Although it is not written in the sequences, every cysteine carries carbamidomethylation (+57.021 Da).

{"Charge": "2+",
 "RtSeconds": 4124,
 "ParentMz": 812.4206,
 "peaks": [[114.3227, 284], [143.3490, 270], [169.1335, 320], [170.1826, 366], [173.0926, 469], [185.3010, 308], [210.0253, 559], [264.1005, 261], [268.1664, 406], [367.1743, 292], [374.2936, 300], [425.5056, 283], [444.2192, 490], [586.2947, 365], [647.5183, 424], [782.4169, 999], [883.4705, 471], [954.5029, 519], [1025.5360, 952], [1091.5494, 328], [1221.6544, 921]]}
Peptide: ATETPVAATPVAAPGDR
Confidence: firm, 99%
Molecular formula: C69H114N20O25; Calculated mass: 1622.8264 Da; Precursor mass error: +0.2 ppm; Matched intensity: 58%; Backbone bonds with an ion: 8 of 16; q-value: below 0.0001; Source protein: Dihydrolipoamide acetyltransferase component of pyruvate dehydrogenase complex (LtaPh_3627200, A0A640KUM4); Residues: 131-147; Protein's organism: Leishmania tarentolae; Observed mass: 1622.827 Da
Ion assignments: 782.4169 (y8) | 1025.5360 (y11) | 1221.6544 (y13) | 954.5029 (y10) | 444.2192 (y4) | 883.4705 (y9) | 173.0926 (b2) | 268.1664 (int. PVA) | 586.2947 (y6)

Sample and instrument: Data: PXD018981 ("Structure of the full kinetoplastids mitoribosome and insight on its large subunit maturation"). Species listed for the study: Leishmania tarentolae and Trypanosoma cruzi cruzi. enzyme=trypsin. These spectra were measured on Q Exactive.